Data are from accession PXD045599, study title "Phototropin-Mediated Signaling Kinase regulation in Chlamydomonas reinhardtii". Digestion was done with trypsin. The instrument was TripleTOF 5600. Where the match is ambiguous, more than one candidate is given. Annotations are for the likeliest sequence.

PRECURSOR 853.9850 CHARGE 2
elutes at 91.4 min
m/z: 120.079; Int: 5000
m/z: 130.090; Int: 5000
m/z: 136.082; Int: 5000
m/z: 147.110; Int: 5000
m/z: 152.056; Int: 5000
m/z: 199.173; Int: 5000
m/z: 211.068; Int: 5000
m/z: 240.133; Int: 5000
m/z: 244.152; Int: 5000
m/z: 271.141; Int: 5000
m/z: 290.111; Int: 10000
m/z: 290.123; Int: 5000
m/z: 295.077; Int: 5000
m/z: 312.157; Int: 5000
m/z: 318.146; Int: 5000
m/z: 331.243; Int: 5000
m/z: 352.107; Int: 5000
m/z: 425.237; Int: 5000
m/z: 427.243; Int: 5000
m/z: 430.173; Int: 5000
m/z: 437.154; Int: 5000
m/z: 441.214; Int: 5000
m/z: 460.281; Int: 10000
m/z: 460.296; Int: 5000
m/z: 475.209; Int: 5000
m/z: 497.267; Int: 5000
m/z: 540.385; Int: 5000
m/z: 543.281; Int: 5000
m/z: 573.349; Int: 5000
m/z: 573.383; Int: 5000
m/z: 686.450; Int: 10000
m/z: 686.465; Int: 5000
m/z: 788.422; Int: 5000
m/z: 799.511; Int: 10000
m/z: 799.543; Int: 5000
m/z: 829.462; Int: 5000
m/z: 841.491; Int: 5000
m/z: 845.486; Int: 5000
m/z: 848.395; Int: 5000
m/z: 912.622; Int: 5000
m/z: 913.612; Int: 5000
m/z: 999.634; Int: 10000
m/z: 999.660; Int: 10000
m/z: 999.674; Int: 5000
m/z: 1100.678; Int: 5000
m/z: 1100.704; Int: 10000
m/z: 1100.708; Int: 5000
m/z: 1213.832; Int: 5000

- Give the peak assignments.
  b3 290.12 | y3 331.24 | b4 437.15 | y4 460.28 | y6 686.45 | y7 799.54 | prec-NH3++ 845.49 | y8 912.62 | y9 999.63 | y10 1100.70

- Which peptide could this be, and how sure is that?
  1. AAM[+15.9949]M[+15.9949]GLTSLILIEAIK: 0.99

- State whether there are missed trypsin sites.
  No, none.

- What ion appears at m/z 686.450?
  At m/z 686.450: y6, corresponding to the last 6 residues (LIEAIK), charge 1+.